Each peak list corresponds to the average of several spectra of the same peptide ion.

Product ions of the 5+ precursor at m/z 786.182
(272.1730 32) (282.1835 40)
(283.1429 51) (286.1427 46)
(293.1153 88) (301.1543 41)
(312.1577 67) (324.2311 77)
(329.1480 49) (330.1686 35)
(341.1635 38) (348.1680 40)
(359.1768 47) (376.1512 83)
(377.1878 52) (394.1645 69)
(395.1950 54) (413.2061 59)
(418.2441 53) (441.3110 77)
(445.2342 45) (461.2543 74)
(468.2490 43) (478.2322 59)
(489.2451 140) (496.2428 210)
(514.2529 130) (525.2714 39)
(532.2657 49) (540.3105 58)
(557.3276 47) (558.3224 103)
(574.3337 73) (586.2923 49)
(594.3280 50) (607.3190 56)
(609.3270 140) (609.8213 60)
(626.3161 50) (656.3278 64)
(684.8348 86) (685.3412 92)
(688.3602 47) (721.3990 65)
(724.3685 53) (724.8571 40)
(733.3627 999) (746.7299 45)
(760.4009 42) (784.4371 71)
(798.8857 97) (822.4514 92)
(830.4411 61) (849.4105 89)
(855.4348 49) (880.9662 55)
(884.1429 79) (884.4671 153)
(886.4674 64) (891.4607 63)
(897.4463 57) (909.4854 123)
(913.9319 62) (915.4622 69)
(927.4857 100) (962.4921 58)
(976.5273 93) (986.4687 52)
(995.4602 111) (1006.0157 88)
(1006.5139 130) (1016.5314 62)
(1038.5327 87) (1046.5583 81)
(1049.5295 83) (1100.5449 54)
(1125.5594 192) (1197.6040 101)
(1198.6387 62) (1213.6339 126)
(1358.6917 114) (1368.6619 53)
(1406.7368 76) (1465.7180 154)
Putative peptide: EVTTTPLAADDWKGLEPIYETMPGWSESTFGVKDR 0.99
Modifications: none
Monoisotopic mass: 3925.8720 Da
Order taken from the database: E1-T3, P6-A9, D10-E16, P17-I18, G31-V32, K33-R35
Fragment matches:
- 418.2441: y3
- 574.3337: y5
- 721.3990: y6
- 822.4514: y7
- 909.4854: y8
- 1038.5327: y9
- 1125.5594: y10
- 656.3278: y11++
- 1368.6619: y12
- 684.8348: y12++
- 1465.7180: y13
- 733.3627: y13++
- 489.2451: y13+++
- 798.8857: y14++
- 849.4105: y15++
- 913.9319: y16++
- 995.4602: y17++
- 1100.5449: y19++
- 330.1686: b3
- 532.2657: b5
- 884.4671: b9
- 724.8571: y13-NH3++
- 986.4687: y17-H2O++
- 312.1577: b3-H2O
- 413.2061: b4-H2O
- 514.2529: b5-H2O
- 855.4348: b16-H2O++
- 282.1835: PLA internal
- 293.1153: YE internal
- 341.1635: PGW internal
- 376.1512: YET-H2O internal
- 394.1645: YET internal
- 468.2490: PLAAD internal
- 685.3412: y12++ M+1

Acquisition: Sample origin: Escherichia coli. Which fragmentation method? HCD.